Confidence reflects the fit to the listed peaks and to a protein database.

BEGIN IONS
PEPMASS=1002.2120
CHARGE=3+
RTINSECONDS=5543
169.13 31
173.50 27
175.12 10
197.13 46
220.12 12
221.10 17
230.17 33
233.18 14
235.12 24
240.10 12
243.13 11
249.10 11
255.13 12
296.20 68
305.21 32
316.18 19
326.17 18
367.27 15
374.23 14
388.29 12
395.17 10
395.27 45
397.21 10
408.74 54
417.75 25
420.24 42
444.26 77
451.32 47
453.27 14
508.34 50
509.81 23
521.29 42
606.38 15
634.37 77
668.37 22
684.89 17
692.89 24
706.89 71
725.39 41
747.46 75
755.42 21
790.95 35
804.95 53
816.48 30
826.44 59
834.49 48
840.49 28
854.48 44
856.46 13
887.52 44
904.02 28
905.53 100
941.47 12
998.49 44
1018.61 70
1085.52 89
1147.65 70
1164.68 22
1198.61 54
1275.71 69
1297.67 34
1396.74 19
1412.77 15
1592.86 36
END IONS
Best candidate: [+304.2071]-DTILSAIEQHPVVVISGDTGC[+57.0215]GK[+304.2071] [99%]
Chemical formula: C118[13C]14H220N30[15N]4O42S; Monoisotopic mass: 3003.6196 Da; Intensity explained: 75%; Bonds covered: 22 of 22; Protein match: ATP-dependent RNA helicase DHX30 (Dhx30, Q5BJS0); Protein positions: 441-463; Taxon: Rattus norvegicus
Ion assignments: internal PV-CO at 169.13, internal PV at 197.13, internal HP at 235.12, internal IE at 243.13, internal PVV at 296.20, intact tag at 305.21, internal EQH at 395.17, internal PVVV at 395.27, b1 at 420.24, y1 at 451.32, y2 at 508.34, b2 at 521.29, a3 at 606.38, b3 at 634.37, y3 at 668.37, b10²⁺ at 706.89, y4 at 725.39, b4 at 747.46, b11²⁺ at 755.42, b12²⁺ at 804.95, b5-H2O at 816.48, y5 at 826.44, b5 at 834.49, b13²⁺ at 854.48, y14-H2O²⁺ at 856.46, b6-H2O at 887.52, b14²⁺ at 904.02, b6 at 905.53, y6 at 941.47, y7 at 998.49, b7 at 1018.61, y8 at 1085.52, b8 at 1147.65, y9 at 1198.61, b9 at 1275.71, y10 at 1297.67, y11 at 1396.74, b10 at 1412.77, y13 at 1592.86

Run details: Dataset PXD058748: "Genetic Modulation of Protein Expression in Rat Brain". Derived from Rattus norvegicus. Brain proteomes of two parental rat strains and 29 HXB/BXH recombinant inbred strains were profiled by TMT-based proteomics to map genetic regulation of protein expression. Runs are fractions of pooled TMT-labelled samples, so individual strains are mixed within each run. The protein sample was treated with trypsin for digestion. Instrument: Orbitrap Fusion, HCD.